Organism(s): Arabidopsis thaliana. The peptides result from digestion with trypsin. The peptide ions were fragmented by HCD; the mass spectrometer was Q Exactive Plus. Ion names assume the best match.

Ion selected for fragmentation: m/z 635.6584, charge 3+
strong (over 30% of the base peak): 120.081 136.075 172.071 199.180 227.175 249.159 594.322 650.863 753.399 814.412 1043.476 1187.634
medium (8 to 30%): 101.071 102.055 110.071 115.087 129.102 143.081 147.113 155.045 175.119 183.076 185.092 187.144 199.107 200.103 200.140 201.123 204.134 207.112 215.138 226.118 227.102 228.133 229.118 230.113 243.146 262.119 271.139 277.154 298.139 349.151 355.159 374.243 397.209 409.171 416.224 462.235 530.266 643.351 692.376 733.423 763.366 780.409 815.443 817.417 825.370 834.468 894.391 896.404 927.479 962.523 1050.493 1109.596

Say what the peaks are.
147.113 y1+ +K
204.134 y2+ +G
733.423 y6+
834.468 y7+ +T
962.523 y8+ +Q
1109.596 y9+ +F
753.399 y13++
172.071 b2+ +GN
271.139 b3+ +V
129.102 y1-H2O+
155.045 b2-NH3+
243.146 a3+
298.139 int(PEA)
397.209 int(PEAV)
101.071 imm Q
102.055 imm E
120.081 imm F

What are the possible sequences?
GNVEPEAVFQTVSK[GG]TGK
Estimated probability: 85%
Not ruled out: n/a

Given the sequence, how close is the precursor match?
Referenced to the computed m/z of 635.6619, the error is -5.6 ppm.